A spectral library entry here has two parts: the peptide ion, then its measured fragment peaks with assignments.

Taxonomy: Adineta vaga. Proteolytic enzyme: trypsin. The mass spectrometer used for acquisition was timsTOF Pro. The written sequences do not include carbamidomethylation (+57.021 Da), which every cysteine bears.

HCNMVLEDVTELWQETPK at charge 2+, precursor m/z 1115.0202
(244.167, 187) [y_2]
(245.172, 207)
(298.120, 317)
(299.101, 248)
(344.182, 175) [TEL internal]
(406.121, 203) [CNM internal]
(470.255, 191)
(474.253, 211) [y_4]
(515.182, 169)
(543.186, 274) [b_4]
(544.187, 331)
(545.413, 171)
(556.232, 146)
(558.285, 148)
(602.319, 289) [y_5]
(614.255, 228) [a_5]
(625.266, 146)
(630.332, 205)
(642.250, 1000) [b_5]
(642.269, 203)
(643.302, 146)
(644.240, 395)
(656.772, 209)
(712.320, 175) [b_12-H2O 2+]
(753.383, 163)
(755.313, 272)
(755.339, 445) [b_6]
(771.386, 201) [y_6-NH3]
(788.388, 167) [y_6]
(789.401, 246)
(809.447, 148)
(846.423, 157)
(856.397, 140)
(870.480, 171)
(873.376, 130)
(883.899, 142)
(884.391, 352) [b_7]
(885.381, 191)
(888.387, 142)
(901.482, 266) [y_7]
(917.456, 201)
(1024.963, 138)
(1046.988, 134)
(1047.491, 218)
(1052.974, 140)
(1083.994, 179)
(1093.010, 132)
(1097.505, 152)
(1098.477, 285) [b_9]
(1106.511, 504) [precursor-NH3 2+]
(1107.543, 161)
(1108.500, 291)
(1108.542, 177)
(1110.577, 150)
(1116.783, 260)
(1131.562, 395) [y_9]
(1192.666, 157)
(1199.508, 234) [b_10]
(1329.938, 173)
(1347.165, 177)
(1426.845, 148)
(1474.716, 140) [y_12]
(1587.757, 232)
(1589.805, 136)
Estimated probability: 0.99

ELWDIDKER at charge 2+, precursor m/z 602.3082
(215.140, 31) [a_2]
(272.174, 54)
(286.085, 41)
(300.171, 40) [LW internal]
(302.117, 45) [WD internal]
(304.165, 56) [y_2]
(322.193, 29)
(330.688, 52) [y_5 2+]
(337.694, 29)
(383.210, 49)
(388.202, 79) [y_6 2+]
(398.206, 33)
(411.205, 83) [b_3-H2O]
(415.196, 71) [LWD internal]
(429.216, 38) [b_3]
(432.257, 271) [y_3]
(433.347, 29)
(454.228, 43)
(458.729, 37)
(472.731, 43) [y_7-NH3 2+]
(472.747, 28)
(473.229, 67)
(480.225, 32)
(481.242, 389) [y_7 2+]
(481.263, 33)
(496.275, 30)
(496.289, 52)
(526.229, 66) [b_4-H2O]
(530.261, 31) [y_4-NH3]
(537.785, 79) [y_8 2+]
(538.284, 91) [y_8 2+ isotope]
(547.284, 602) [y_4]
(549.298, 44)
(550.766, 35)
(559.290, 30)
(571.341, 34)
(585.053, 29)
(593.298, 402) [precursor-H2O 2+]
(595.982, 31)
(609.823, 28)
(643.344, 38) [y_5-NH3]
(660.368, 477) [y_5]
(662.387, 151)
(672.429, 30)
(689.351, 40)
(741.424, 61)
(741.443, 36)
(757.380, 53) [y_6-H2O]
(758.368, 175) [y_6-NH3]
(775.346, 32)
(775.396, 1000) [y_6]
(787.350, 29)
(787.380, 30)
(787.402, 51)
(788.386, 38)
(854.508, 106)
(876.483, 45)
(943.461, 33) [y_7-H2O]
(945.452, 27)
(961.474, 747) [y_7]
(975.534, 28)
(992.567, 33)
(1005.537, 82)
(1075.560, 53)
Estimated probability: 0.99